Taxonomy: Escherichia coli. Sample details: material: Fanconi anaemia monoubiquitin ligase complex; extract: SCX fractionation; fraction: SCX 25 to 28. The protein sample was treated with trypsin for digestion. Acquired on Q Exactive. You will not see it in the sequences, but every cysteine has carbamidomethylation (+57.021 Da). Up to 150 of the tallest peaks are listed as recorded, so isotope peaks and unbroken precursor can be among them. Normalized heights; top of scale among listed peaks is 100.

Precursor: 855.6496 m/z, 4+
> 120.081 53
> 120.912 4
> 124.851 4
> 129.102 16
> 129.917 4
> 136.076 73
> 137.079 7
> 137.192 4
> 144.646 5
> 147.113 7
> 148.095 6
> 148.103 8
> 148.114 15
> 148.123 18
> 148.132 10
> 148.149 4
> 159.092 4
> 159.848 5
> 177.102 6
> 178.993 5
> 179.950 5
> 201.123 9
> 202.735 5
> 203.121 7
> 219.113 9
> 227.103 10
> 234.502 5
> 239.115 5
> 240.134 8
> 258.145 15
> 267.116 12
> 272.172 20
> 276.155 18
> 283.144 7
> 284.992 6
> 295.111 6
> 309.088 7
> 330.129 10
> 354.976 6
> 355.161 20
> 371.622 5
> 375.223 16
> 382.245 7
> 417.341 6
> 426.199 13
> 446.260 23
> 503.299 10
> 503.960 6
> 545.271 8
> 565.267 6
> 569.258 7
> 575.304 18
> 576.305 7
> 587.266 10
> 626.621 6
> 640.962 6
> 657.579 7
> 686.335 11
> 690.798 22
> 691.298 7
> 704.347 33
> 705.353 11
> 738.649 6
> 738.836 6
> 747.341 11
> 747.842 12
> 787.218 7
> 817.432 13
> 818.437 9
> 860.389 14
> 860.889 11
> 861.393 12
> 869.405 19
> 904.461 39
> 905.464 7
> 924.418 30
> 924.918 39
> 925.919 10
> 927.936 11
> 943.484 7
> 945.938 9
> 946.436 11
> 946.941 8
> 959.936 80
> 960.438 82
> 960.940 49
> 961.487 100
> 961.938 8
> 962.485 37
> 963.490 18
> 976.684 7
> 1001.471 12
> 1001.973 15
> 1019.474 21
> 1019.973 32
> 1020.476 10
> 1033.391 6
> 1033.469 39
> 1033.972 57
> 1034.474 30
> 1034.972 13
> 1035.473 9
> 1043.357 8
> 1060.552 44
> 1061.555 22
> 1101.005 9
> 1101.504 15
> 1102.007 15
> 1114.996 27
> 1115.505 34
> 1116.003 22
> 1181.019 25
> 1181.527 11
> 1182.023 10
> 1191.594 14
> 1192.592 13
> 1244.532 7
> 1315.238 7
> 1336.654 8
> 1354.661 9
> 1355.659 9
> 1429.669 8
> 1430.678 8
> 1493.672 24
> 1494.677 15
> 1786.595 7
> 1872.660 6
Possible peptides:
1. GFKGIM[Oxidation]EGEYDHLPEQAFYMVGSIEEAVEK 99%
Formula: C153H227N35O50S2 | Monoisotopic mass: 3418.5737 Da | Mass error: -1.3 ppm | Protein match: ATP synthase subunit beta (atpD, P0ABB6) | Species: Escherichia coli | Order not shown by the fragments: G1-I5, M6-H12, P14-E15
Annotation: 147.113 [y1], 276.155 [y2], 375.223 [y3], 446.260 [y4], 575.304 [y5], 704.347 [y6], 817.432 [y7], 904.461 [y8], 961.487 [y9], 1060.552 [y10], 1191.594 [y11], 1354.661 [y12], 503.299 [b5], 690.798 [b12(2+)], 1493.672 [b13], 747.341 [b13(2+)], 860.389 [b15(2+)], 924.418 [b16(2+)], 959.936 [b17(2+)], 1033.469 [b18(2+)], 1114.996 [b19(2+)], 129.102 [y1-H2O], 258.145 [y2-H2O], 686.335 [y6-H2O], 1336.654 [y12-H2O], 1429.669 [b13-CH4SO], 177.102 [a2], 201.123 [internal-SI], 219.113 [internal-AF], 227.103 [internal-PE], 267.116 [internal-YM-CO], 295.111 [internal-YM], 330.129 [internal-EEA], 355.161 [internal-PEQ], 426.199 [internal-PEQA], 120.081 [Imm-F], 136.076 [Imm-Y], 137.079 [Imm-Y isotope], 576.305 [y5 isotope], 691.298 [b12(2+) isotope], 705.353 [y6 isotope], 747.842 [b13(2+) isotope], 818.437 [y7 isotope], 860.889 [b15(2+) isotope], 861.393 [b15(2+) 2nd isotope], 905.464 [y8 isotope], 924.918 [b16(2+) isotope], 960.438 [b17(2+) isotope], 960.940 [b17(2+) 2nd isotope], 962.485 [y9 isotope], 963.490 [y9 2nd isotope], 1033.972 [b18(2+) isotope], 1034.474 [b18(2+) 2nd isotope], 1034.972 [b18(2+) 3rd isotope], 1061.555 [y10 isotope], 1115.505 [b19(2+) isotope], 1116.003 [b19(2+) 2nd isotope], 1192.592 [y11 isotope], 1355.659 [y12 isotope], 1430.678 [b13-CH4SO isotope], 1494.677 [b13 isotope]